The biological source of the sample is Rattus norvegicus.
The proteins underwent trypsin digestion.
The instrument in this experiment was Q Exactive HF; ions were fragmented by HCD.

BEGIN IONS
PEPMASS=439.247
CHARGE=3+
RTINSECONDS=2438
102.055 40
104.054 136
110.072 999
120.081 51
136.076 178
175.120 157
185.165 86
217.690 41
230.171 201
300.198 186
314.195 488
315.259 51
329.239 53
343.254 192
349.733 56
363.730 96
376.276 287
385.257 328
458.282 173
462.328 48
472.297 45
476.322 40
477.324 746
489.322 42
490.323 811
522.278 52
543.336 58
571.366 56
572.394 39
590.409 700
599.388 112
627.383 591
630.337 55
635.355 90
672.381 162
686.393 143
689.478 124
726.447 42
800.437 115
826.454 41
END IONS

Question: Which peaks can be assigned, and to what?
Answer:
175.120	y1
385.257	y3
630.337	y5
329.239	b1
458.282	b2
571.366	b3
686.393	b4
800.437	b5
102.055	imm(E)
104.054	imm(M)
230.171	intact tag

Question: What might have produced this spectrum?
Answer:
1. (tmt)-VELDNMPLR: 99%

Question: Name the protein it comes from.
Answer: Non-POU domain-containing octamer-binding protein (Nono, Q5FVM4), residues 132 to 140.

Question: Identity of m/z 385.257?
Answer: The annotation at m/z 385.257 is y3, which stands for the last 3 residues (PLR), charge 1+.

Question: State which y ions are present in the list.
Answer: y1, y3 and y5.